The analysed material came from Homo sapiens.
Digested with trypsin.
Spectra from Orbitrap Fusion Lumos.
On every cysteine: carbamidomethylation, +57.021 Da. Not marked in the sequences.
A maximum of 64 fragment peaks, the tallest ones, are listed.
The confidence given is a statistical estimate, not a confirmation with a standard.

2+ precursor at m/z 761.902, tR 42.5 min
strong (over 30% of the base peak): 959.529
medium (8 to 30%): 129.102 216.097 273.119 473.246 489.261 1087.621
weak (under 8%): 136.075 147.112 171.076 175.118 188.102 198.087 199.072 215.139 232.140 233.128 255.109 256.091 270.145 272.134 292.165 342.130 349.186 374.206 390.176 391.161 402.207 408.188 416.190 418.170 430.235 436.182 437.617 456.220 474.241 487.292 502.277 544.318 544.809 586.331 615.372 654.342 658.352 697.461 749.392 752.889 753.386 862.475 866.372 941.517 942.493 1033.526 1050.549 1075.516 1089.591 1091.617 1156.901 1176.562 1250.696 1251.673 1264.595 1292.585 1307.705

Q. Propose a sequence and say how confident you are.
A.
1. NTGYKPLYIPSNR (99%)

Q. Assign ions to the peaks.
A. 136.075 is imm(Y), 175.118 is y(1), 188.102 is a(2), 198.087 is b(2)-H2O, 199.072 is b(2)-NH3, 216.097 is b(2), 255.109 is b(3)-H2O, 256.091 is b(3)-NH3, 272.134 is y(2)-NH3, 273.119 is b(3), 292.165 is internal YK, 349.186 is internal GYK, 374.206 is internal PLY, 408.188 is a(4), 418.170 is b(4)-H2O, 436.182 is b(4), 456.220 is y(4)-NH3, 473.246 is y(4), 487.292 is internal PLYI, 544.318 is y(9)++, 586.331 is y(5), 749.392 is y(6), 753.386 is prec-NH3++, 862.475 is y(7), 941.517 is y(8)-H2O, 942.493 is y(8)-NH3, 959.529 is y(8), 1033.526 is b(9)-NH3, 1087.621 is y(9), 1250.696 is y(10), 1307.705 is y(11)

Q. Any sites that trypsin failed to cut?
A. Missed cleavages: none.

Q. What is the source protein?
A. Glucosidase 2 subunit beta (PRKCSH, P14314), residues 79 to 91.

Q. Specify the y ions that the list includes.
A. y1, y4, y5, y6, y7, y8, y9, y10 and y11.